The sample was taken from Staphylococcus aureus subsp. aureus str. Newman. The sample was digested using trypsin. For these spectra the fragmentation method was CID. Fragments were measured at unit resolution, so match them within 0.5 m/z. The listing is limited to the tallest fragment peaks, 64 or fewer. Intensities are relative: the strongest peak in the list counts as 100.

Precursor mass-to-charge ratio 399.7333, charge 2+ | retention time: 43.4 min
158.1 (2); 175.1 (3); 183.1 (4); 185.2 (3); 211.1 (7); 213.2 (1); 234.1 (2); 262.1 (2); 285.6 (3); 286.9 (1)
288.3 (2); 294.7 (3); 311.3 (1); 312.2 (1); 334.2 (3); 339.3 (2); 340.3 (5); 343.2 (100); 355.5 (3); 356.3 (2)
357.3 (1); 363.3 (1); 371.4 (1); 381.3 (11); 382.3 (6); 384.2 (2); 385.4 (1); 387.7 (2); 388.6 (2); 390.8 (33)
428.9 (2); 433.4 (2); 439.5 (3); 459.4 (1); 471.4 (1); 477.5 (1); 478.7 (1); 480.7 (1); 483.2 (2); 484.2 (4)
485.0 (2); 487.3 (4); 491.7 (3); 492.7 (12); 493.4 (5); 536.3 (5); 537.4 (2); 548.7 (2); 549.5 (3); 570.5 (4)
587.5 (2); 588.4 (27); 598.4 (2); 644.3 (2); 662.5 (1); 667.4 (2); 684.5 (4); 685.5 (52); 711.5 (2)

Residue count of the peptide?
A total of 7 residues.

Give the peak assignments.
340.3 y3; 487.3 y4; 588.4 y5; 294.7 y5++; 685.5 y6; 343.2 y6++; 211.1 b2; 644.3 b6; 667.4 y6-H2O; 183.1 a2; 390.8 precursor-H2O++

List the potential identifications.
- IPTFGQK[Label:13C(6)15N(2)] [very high]

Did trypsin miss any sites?
No, none.

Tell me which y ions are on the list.
y3, y4, y5 and y6.